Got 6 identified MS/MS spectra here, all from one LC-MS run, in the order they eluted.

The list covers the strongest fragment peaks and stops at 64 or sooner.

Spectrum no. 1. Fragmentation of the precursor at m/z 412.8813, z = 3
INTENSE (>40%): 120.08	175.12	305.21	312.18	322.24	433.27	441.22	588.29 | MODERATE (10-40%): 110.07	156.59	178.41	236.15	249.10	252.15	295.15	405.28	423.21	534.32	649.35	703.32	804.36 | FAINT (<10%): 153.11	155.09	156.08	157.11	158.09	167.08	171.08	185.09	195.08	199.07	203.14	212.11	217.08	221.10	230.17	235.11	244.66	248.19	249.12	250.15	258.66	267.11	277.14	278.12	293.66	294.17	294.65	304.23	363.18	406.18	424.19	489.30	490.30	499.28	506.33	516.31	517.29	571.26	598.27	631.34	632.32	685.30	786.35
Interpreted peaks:
175.12: y1
312.18: y2
156.59: y2 2+
441.22: y3
588.29: y4
294.65: y4 2+
703.32: y5
235.11: y5 3+
804.36: y6
433.27: b1
534.32: b2
649.35: b3
157.11: y1-H2O
158.09: y1-NH3
294.17: y2-H2O
295.15: y2-NH3
423.21: y3-H2O
424.19: y3-NH3
212.11: y3-H2O 2+
571.26: y4-NH3
685.30: y5-H2O
786.35: y6-H2O
516.31: b2-H2O
517.29: b2-NH3
631.34: b3-H2O
632.32: b3-NH3
405.28: a1
506.33: a2
199.07: int(TD-H2O)
217.08: int(TD)
249.10: int(EH-H2O)
267.11: int(EH)
110.07: imm H
120.08: imm F
305.21: cleaved tag
Ranking:
* (tmtpro)-QTDFEHR - 99%
Mods: a TMTpro tag on the N-terminus
Intensity explained: 78%
Precursor neutral mass: 1235.622 Da

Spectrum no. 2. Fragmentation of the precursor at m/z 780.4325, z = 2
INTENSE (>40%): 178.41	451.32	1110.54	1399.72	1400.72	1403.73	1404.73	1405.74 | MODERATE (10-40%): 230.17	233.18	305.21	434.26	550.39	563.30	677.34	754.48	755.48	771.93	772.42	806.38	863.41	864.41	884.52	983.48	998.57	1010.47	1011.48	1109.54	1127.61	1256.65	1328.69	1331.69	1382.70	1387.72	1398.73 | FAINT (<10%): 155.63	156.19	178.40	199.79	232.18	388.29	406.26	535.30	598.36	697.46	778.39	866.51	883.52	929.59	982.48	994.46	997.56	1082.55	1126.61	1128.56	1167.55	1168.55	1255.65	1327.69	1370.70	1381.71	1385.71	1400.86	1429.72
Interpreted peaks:
451.32: y1
550.39: y2
697.46: y3
754.48: y4
883.52: y5
997.56: y6
1126.61: y7
434.26: b1
563.30: b2
677.34: b3
806.38: b4
863.41: b5
1010.47: b6
1109.54: b7
406.26: a1
535.30: a2
778.39: a4
982.48: a6
305.21: cleaved tag
Ranking:
* (tmtpro)-EENEGFVK(tmtpro) - 99%
Mods: a TMTpro tag on the N-terminus and a TMTpro tag on K8
Intensity explained: 22%
Protein match: C-Jun-amino-terminal kinase-interacting protein 4 (SPAG9, O60271)
Precursor neutral mass: 1558.850 Da

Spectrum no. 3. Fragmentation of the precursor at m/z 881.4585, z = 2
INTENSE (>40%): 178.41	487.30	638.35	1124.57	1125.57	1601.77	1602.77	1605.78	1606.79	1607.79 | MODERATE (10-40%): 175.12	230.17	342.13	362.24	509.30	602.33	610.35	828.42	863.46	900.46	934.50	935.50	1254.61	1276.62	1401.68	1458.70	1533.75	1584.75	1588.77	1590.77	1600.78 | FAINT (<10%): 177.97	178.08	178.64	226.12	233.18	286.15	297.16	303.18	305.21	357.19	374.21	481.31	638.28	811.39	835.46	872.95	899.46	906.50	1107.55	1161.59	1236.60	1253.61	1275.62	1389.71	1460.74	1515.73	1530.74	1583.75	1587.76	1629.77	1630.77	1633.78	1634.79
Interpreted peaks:
175.12: y1
303.18: y2
374.21: y3
487.30: y4
602.33: y5
828.42: y7
899.46: y8
1124.57: y10
1253.61: y11
362.24: b1
509.30: b2
638.35: b3
863.46: b5
934.50: b6
1275.62: b9
286.15: y2-NH3
357.19: y3-NH3
811.39: y7-NH3
1107.55: y10-NH3
481.31: a2
610.35: a3
835.46: a5
906.50: a6
297.16: int(PQA)
342.13: int(PED)
638.28: int(PQAPED)
305.21: cleaved tag
935.50: b6 13C
Ranking:
* (tmtpro)-GFEPQAPEDLAQR - 99%
Mods: a TMTpro tag on the N-terminus
Intensity explained: 35%
Protein match: DNA-directed RNA polymerase II subunit GRINL1A (POLR2M, P0CAP2)
Precursor neutral mass: 1760.902 Da

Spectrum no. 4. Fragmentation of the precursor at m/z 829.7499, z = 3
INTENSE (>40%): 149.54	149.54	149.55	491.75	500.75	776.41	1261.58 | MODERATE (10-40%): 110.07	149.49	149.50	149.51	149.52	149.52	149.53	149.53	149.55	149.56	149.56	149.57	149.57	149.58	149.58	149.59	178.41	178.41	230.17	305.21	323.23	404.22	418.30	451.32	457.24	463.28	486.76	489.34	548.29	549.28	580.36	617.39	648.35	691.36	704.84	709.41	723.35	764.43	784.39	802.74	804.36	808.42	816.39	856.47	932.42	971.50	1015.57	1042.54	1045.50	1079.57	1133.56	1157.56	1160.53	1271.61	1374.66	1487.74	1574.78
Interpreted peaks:
451.32: y1
580.36: y2
709.41: y3
856.47: y4
971.50: y5
1042.54: y6
1157.56: y7
1271.61: y8
704.84: y9 2+
418.30: b1
489.34: b2
617.39: b3
764.43: b4
1079.57: b7
723.35: b10 2+
816.39: b12 2+
1015.57: b7-CH4SO
808.42: prec-CH4SO 3+
110.07: imm H
305.21: cleaved tag
Ranking:
* (tmtpro)-LAQM(ox)ISDHNDADFEEK(tmtpro) - 99%
Mods: a TMTpro tag on the N-terminus, oxidation on M4 and a TMTpro tag on K16
Intensity explained: 25%
Protein match: Ubiquitin-associated protein 2-like (UBAP2L, Q14157)
Precursor neutral mass: 2486.228 Da

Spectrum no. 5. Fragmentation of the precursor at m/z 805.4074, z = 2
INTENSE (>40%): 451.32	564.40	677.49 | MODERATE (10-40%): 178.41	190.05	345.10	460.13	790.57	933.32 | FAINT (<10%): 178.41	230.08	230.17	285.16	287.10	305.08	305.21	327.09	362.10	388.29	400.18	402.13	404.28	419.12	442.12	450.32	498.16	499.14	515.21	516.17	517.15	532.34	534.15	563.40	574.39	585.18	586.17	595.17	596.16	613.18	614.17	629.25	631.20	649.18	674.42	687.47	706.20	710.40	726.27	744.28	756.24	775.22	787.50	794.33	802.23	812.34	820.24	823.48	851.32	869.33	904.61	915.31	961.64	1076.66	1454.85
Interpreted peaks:
451.32: y1
564.40: y2
677.49: y3
790.57: y4
904.61: y5
961.64: y6
1076.66: y7
190.05: b1
305.08: b2
362.10: b3
419.12: b4
534.15: b5
649.18: b6
706.20: b7
820.24: b8
933.32: b9
585.18: b6-CH4SO
756.24: b8-CH4SO
802.23: b8-H2O
869.33: b9-CH4SO
915.31: b9-H2O
230.08: int(DGG)
285.16: int(GNL)
287.10: int(DGN)
345.10: int(DGGD)
400.18: int(DGNL)
402.13: int(DDGN)
305.21: cleaved tag
Ranking:
* (ac)-M(ox)DGGDDGNLIIK(tmtpro) - 99%
Mods: acetylation on the N-terminus, oxidation on M1 and a TMTpro tag on K12
Intensity explained: 73%
Protein match: PSME3-interacting protein (PSME3IP1, Q9GZU8)
Precursor neutral mass: 1608.800 Da

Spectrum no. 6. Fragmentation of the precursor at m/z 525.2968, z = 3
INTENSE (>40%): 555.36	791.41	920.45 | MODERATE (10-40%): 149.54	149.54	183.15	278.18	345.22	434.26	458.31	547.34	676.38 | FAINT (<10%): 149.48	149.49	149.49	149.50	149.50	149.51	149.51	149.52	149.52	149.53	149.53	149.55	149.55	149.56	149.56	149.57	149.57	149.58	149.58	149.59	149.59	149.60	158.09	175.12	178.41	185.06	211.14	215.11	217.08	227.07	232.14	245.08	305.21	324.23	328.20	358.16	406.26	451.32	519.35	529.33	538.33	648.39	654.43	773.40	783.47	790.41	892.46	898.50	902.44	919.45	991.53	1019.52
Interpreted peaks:
175.12: y1
232.14: y2
345.22: y3
458.31: y4
555.36: y5
278.18: y5 2+
654.43: y6
783.47: y7
898.50: y8
434.26: b1
547.34: b2
676.38: b3
791.41: b4
920.45: b5
1019.52: b6
158.09: y1-NH3
215.11: y2-NH3
328.20: y3-NH3
538.33: y5-NH3
529.33: b2-H2O
773.40: b4-H2O
902.44: b5-H2O
406.26: a1
519.35: a2
648.39: a3
892.46: a5
991.53: a6
183.15: int(PI-CO)
211.14: int(PI)
217.08: int(ED-CO)
227.07: int(ED-H2O)
245.08: int(ED)
324.23: int(PIL)
358.16: int(LED)
305.21: cleaved tag
Ranking:
* (tmtpro)-ELEDEVPILGR - 99%
Mods: a TMTpro tag on the N-terminus
Intensity explained: 76%
Protein match: Transport and Golgi organization protein 1 homolog (MIA3, Q5JRA6)
Precursor neutral mass: 1572.869 Da

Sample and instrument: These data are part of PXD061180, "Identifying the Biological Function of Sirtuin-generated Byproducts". The sample was taken from Homo sapiens. Sample details: strain: HCT116; material: cell lysate; extract: soluble fraction after 48-58 °C heat gradient; multiplexed treatments: water control, O-acetyl-ADP-ribose, ADP-ribose, nicotinamide, NAD, AMP (1 mM each). The peptides result from digestion with trypsin. Data were collected with HCD fragmentation on Orbitrap Fusion Lumos.